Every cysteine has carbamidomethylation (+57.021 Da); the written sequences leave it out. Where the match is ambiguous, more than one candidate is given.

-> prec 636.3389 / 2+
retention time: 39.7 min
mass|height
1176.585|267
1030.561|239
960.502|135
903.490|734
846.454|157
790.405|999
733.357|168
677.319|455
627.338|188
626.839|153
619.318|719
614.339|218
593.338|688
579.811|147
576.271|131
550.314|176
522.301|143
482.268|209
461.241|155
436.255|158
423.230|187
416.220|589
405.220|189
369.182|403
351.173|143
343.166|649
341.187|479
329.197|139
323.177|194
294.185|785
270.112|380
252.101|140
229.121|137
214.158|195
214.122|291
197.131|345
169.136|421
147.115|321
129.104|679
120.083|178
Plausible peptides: {"DGPVILTDQGEK": 0.99}
PTMs: none; Theoretical neutral mass: 1270.6405 Da; Cleavages seen: 8 of 11; Neutral mass: 1270.663 Da; Residues whose order the peaks leave open: D1-G2, Q9-E11
What each peak is:
mz,ion
129.10,y1-H2O
147.12,y1
252.10,b3-H2O
270.11,b3
341.19,a4
351.17,b4-H2O
369.18,b4
461.24,y4
482.27,b5
550.31,y10^2
576.27,y5
677.32,y6
790.41,y7
903.49,y8

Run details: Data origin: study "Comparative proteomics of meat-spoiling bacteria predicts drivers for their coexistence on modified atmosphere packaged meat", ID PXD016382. Five meat-spoiling bacteria (Brochothrix thermosphacta and four lactic acid bacteria of the genera Carnobacterium and Leuconostoc) were grown in a meat simulation medium under constant aeration with air, 100% N2, 30% CO2/70% O2 or 30% CO2/70% N2. The study asks how oxygen and carbon dioxide reshape each species' proteome, using label-free quantitative proteomics of exponential-phase cells from triplicate cultures. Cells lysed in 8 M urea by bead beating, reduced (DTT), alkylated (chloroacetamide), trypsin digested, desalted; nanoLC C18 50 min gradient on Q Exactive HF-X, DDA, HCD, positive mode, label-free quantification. Sample details: material: bacterial cells; medium: meat simulation medium; time: exponential growth phase. The digestion used trypsin. Fragmentation by HCD; spectra measured on Q Exactive HF-X.